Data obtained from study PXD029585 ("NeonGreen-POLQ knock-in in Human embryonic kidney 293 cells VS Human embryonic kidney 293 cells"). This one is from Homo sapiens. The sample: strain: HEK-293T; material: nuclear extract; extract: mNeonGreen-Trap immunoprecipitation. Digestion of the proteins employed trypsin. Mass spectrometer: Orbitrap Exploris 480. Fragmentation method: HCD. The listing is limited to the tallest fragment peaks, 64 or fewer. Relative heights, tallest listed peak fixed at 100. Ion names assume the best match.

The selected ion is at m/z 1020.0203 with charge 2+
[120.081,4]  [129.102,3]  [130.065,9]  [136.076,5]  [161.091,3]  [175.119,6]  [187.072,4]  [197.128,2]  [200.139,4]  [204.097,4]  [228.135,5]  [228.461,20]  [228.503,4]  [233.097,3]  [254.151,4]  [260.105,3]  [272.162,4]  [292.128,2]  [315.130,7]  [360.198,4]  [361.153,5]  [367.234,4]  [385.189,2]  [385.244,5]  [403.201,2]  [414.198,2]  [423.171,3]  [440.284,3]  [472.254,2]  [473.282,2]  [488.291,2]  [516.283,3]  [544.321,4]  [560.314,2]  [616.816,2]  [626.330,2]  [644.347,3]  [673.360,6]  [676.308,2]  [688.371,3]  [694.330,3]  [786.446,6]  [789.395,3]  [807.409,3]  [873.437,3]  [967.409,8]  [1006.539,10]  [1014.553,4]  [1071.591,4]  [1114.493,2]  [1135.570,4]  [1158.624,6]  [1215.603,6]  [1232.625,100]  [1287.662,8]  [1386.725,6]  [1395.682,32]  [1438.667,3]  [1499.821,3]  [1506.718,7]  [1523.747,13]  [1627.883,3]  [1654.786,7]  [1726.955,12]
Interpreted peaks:
175.119 → y(1) +R
360.198 → y(3) +AN
473.282 → y(4) +L
544.321 → y(5) +A
673.360 → y(6) +E
786.446 → y(7) +L
1006.539 → y(9) +GY
1135.570 → y(10) +E
1232.625 → y(11) +P
616.816 → y(11)++
1395.682 → y(12) +Y
1523.747 → y(13) +Q
1654.786 → y(14) +M
385.244 → b(4)
516.283 → b(5) +M
644.347 → b(6) +Q
807.409 → b(7) +Y
1215.603 → y(11)-NH3
1506.718 → y(13)-NH3
367.234 → b(4)-H2O
626.330 → b(6)-H2O
789.395 → b(7)-H2O
488.291 → a(5)
187.072 → internal-EG
233.097 → internal-TM
254.151 → internal-GLT-H2O
260.105 → internal-MQ
272.162 → internal-GLT
292.128 → internal-QY
361.153 → internal-TMQ
403.201 → internal-GLTM
423.171 → internal-MQY
136.076 → Y immonium
Likeliest peptide: LGLTMQYPEGYLEALANR, near certain
PTMs: none
Bonds covered: 12 of 17
Organism: Homo sapiens
Neutral mass: 2038.026 Da
Order taken from the database: L1-T4, G10-Y11, A16-N17